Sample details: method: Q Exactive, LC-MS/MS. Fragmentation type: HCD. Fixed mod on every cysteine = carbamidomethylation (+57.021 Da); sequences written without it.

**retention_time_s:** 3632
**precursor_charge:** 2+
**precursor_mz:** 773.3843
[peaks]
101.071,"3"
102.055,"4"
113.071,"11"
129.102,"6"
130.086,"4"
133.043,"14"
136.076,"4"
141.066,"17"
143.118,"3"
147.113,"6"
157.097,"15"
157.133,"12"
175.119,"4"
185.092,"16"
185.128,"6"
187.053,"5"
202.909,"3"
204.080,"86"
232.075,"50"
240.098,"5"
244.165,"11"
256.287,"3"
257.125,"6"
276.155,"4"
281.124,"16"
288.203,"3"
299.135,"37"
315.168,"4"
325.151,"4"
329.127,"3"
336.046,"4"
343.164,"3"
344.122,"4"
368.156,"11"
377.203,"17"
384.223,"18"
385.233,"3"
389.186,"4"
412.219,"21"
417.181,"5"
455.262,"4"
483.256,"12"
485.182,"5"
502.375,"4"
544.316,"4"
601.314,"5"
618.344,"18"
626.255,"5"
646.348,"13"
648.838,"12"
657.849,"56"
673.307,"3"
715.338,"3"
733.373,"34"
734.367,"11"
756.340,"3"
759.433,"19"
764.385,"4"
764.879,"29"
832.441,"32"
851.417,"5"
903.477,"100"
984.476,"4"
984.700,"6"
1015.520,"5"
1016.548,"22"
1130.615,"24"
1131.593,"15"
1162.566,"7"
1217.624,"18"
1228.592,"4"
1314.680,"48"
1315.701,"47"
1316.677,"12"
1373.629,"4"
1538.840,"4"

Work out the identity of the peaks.
y1 +K = 147.113 | y2 +E = 276.155 | y3 +T = 377.203 | y5 +QL = 618.344 | y6 +D = 733.373 | y7 +V = 832.441 | y8 +A = 903.477 | y9 +I = 1016.548 | y10 +N = 1130.615 | y11 +S = 1217.624 | y12 +P = 1314.680 | y12++ = 657.849 | b2 +CA = 232.075 | b3 +P = 329.127 | y1-H2O = 129.102 | y1-NH3 = 130.086 | y5-NH3 = 601.314 | y12-H2O++ = 648.838 | b6-NH3 = 626.255 | a1 = 133.043 | a2 = 204.080 | parent-H2O++ = 764.385 | internal PS-CO = 157.097 | internal IA-CO = 157.133 | internal PS = 185.092 | internal IA = 185.128 | internal PSN-H2O = 281.124 | internal PSN = 299.135 | internal SNI = 315.168 | internal PSNI = 412.219 | internal PSNIA = 483.256 | Q immonium = 101.071 | E immonium = 102.055

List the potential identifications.
CAPSNIAVDQLTEK 99%